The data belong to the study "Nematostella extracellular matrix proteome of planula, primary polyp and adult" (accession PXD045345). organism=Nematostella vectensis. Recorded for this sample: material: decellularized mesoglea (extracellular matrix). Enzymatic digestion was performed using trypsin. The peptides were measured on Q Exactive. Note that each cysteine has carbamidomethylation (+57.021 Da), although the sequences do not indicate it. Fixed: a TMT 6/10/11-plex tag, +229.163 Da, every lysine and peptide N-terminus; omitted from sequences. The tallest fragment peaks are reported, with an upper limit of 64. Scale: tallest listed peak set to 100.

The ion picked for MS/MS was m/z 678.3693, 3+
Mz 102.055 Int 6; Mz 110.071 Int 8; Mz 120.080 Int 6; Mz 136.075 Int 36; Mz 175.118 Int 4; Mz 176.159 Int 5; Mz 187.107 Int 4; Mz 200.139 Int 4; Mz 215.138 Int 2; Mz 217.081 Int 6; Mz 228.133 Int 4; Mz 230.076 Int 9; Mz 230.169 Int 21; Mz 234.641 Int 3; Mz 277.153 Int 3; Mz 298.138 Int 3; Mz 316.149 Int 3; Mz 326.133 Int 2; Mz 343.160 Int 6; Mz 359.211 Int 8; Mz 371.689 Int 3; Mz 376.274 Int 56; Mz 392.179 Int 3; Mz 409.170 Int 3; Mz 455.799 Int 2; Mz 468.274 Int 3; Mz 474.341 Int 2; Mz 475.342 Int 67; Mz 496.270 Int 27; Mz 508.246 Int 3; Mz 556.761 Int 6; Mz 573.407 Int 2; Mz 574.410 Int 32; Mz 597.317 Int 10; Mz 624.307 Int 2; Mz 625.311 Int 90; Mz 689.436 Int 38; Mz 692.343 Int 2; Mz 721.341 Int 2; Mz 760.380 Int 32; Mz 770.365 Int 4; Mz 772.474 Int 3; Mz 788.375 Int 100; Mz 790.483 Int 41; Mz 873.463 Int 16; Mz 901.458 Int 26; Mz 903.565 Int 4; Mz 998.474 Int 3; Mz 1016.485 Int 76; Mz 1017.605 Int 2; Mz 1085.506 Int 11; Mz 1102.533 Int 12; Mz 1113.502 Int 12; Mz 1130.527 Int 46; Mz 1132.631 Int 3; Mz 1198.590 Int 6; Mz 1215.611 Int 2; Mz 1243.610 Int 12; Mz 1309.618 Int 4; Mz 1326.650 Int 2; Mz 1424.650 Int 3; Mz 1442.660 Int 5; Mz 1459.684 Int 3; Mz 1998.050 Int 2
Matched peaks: 788.375 b4; 625.311 b3; 1016.485 b6; 475.342 y2; 376.274 y1; 1130.527 b7; 790.483 y5; 689.436 y4; 136.075 immonium Y; 574.410 y3; 760.380 a4; 496.270 b2; 901.458 b5; 230.169 intact tag; 873.463 a5; 1113.502 b7-NH3; 1243.610 b8; 1102.533 a7; 597.317 a3; 230.076 int(DN); 359.211 b1; 110.071 immonium H; 343.160 int(IDN); 217.081 int(TD); 556.761 b7-H2O(2+); 102.055 immonium E; 1442.660 b10-NH3; 200.139 int(NL-CO); 770.365 b4-H2O; 228.133 int(NL); 903.565 y6; 316.149 int(TDV); 392.179 int(YID); 1132.631 y8; 468.274 a2; 998.474 b6-H2O; 277.153 int(YI); 772.474 y5-H2O; 298.138 int(TDV-H2O); 1459.684 b10; 1017.605 y7; 1326.650 b9-H2O; 721.341 b10-H2O(2+); 1215.611 a8; 215.138 int(LT)
Putative IDs:
#1 EHEYIDNLTDVVK (confident, 99%)
Modifications: only the fixed ones | Calculated mass: 2032.0883 Da | Mass error: -1.1 ppm | Share of listed intensity explained: 93% | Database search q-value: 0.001 | Neutral mass: 2032.086 Da